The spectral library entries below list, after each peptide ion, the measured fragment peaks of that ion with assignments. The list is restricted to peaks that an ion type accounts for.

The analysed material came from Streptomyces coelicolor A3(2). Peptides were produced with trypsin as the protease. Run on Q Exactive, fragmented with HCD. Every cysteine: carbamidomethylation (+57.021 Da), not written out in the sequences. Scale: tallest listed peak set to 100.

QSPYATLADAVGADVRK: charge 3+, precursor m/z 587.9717
(101.07, 10) "a1"
(129.10, 41) "y1-H2O"
(130.09, 8) "y1-NH3"
(136.07, 35) "Imm-Y"
(147.11, 9) "y1"
(188.10, 23) "a2"
(198.09, 10) "b2-H2O"
(199.07, 7) "b2-NH3"
(216.10, 10) "b2"
(258.11, 11) "int(ADA)"
(296.12, 12) "b3-NH3"
(300.15, 10) "int(LAD)"
(332.16, 24) "int(PYA)"
(402.28, 100) "y3"
(433.20, 7) "int(PYAT)"
(546.29, 11) "int(PYATL)"
(630.28, 21) "b6-H2O"
(645.36, 91) "y6"
(744.43, 32) "y7"
(815.47, 24) "y8"
(930.49, 9) "y9"
Assignment confidence: confident

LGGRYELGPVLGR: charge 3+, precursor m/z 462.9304
(112.09, 17) "Imm-R-NH3"
(136.07, 34) "Imm-Y"
(143.12, 10) "a2"
(158.09, 42) "y1-NH3"
(171.11, 8) "b2"
(175.12, 100) "y1"
(232.14, 10) "y2"
(345.22, 79) "y3"
(384.23, 10) "b4"
(444.29, 49) "y4"
(541.34, 42) "y5"
(598.36, 40) "y6"
(637.35, 35) "y12(2+)"
(648.34, 32) "a6"
(676.33, 31) "b6"
Assignment confidence: confident